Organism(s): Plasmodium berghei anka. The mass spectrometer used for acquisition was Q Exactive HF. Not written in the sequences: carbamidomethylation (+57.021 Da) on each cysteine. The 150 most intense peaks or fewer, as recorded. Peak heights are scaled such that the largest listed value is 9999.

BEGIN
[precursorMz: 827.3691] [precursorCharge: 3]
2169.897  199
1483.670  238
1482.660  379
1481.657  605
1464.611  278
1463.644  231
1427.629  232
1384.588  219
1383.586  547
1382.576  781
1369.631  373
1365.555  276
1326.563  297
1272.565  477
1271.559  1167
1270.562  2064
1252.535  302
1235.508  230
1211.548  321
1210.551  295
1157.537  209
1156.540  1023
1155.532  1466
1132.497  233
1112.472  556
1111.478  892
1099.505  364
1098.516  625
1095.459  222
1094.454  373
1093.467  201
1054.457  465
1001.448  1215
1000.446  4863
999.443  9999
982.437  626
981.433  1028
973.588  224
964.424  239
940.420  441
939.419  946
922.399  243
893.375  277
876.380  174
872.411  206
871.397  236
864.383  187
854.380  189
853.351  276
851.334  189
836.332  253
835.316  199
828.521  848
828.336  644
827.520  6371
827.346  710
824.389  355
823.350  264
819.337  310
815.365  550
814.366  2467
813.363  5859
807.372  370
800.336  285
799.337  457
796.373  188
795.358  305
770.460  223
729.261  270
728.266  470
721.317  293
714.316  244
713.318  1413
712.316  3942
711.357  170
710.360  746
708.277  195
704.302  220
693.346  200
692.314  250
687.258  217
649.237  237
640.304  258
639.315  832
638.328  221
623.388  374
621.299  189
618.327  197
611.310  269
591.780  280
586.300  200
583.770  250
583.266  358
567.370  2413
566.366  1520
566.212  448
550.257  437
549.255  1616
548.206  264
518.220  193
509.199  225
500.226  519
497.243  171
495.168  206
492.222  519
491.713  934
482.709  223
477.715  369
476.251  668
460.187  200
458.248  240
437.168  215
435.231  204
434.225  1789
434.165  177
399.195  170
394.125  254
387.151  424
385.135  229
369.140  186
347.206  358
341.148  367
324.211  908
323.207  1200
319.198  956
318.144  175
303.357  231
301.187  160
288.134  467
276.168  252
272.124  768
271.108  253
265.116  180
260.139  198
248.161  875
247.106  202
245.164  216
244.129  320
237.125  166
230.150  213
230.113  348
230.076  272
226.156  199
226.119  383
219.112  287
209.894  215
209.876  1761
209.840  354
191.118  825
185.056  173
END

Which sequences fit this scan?
- AFKQ[+0.9840]YANDN[+0.9840]GVDGVWTYDDATK 99%

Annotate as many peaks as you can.
248.161 = y2; 319.198 = y3; 434.225 = y4; 549.255 = y5; 712.316 = y6; 813.363 = y7; 999.443 = y8; 500.226 = y8++; 1098.516 = y9; 1155.532 = y10; 1270.562 = y11; 1369.631 = y12; 219.112 = b2; 347.206 = b3; 476.251 = b4; 639.315 = b5; 824.389 = b7; 939.419 = b8; 1054.457 = b9; 1111.478 = b10; 1210.551 = b11; 1382.576 = b13; 1481.657 = b14; 230.150 = y2-H2O; 301.187 = y3-H2O; 795.358 = y7-H2O; 981.433 = y8-H2O; 491.713 = y8-NH3++; 230.113 = b4-NH3++; 621.299 = b5-H2O; 807.372 = b7-NH3; 922.399 = b8-NH3; 1093.467 = b10-H2O; 1094.454 = b10-NH3; 1365.555 = b13-NH3; 1463.644 = b14-H2O; 876.380 = b16-NH3++; 191.118 = a2; 230.076 = ND internal; 237.125 = TY-CO internal; 247.106 = TY-H2O internal; 260.139 = WT-CO internal; 265.116 = TY internal; 272.124 = N[+0.9840]GV internal; 276.168 = FK internal; 288.134 = WT internal; 387.151 = DN[+0.9840]GV internal; 394.125 = YDD internal; 495.168 = TYDD internal; 435.231 = y4 isotope; 492.222 = y8-NH3++ isotope; 550.257 = y5 isotope; 713.318 = y6 isotope; 714.316 = y6 2nd isotope; 796.373 = y7-H2O isotope; 814.366 = y7 isotope; 815.365 = y7 2nd isotope; 940.420 = b8 isotope; 982.437 = y8-H2O isotope; 1000.446 = y8 isotope; 1001.448 = y8 2nd isotope; 1095.459 = b10-NH3 isotope; 1099.505 = y9 isotope; 1112.472 = b10 isotope; 1156.540 = y10 isotope; 1157.537 = y10 2nd isotope; 1211.548 = b11 isotope; 1271.559 = y11 isotope; 1272.565 = y11 2nd isotope; 1383.586 = b13 isotope; 1384.588 = b13 2nd isotope; 1482.660 = b14 isotope; 1483.670 = b14 2nd isotope

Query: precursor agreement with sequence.
The theoretical m/z is 827.3678, which gives an error of +1.6 ppm.

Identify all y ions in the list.
y2, y3, y4, y5, y6, y7, y8, y9, y10, y11 and y12.